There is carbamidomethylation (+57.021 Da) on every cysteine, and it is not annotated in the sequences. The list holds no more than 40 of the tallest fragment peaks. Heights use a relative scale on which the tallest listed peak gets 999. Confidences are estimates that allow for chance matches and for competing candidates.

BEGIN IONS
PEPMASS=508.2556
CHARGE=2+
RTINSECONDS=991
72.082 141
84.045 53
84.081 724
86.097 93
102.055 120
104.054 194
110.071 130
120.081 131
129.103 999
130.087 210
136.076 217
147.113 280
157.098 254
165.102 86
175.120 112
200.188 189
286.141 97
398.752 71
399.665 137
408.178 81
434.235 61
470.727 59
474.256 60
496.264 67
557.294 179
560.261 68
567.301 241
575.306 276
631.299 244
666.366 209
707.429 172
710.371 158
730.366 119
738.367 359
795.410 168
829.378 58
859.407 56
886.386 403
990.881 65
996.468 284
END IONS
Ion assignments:
m/z 175.120: y1 +R
m/z 560.261: y4 +M[+15.9949]TH
m/z 631.299: y5 +A
m/z 730.366: y6 +V
m/z 859.407: y7 +E
m/z 157.098: b2 +GV
m/z 286.141: b3 +E
m/z 496.264: y4-64
m/z 567.301: y5-64
m/z 666.366: y6-64
m/z 795.410: y7-64
m/z 129.103: a2
m/z 72.082: imm(V)
m/z 84.045: imm(E-18)
m/z 102.055: imm(E)
m/z 104.054: imm(M)
m/z 110.071: imm(H)
Peptide matches: {"GVEVAM[+15.9949]THR": 0.99}
Mods: oxidation on M6
Chemical formula: C41H70N14O14S
Monoisotopic mass: 1014.4917 Da
Mass error: +4.9 ppm
Intensity explained: 43%
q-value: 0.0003
Observed mass: 1014.497 Da
Order not fixed by the main ion series: G1-V2, M6-H8

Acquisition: Protein cleavage by trypsin. MS used: Q Exactive.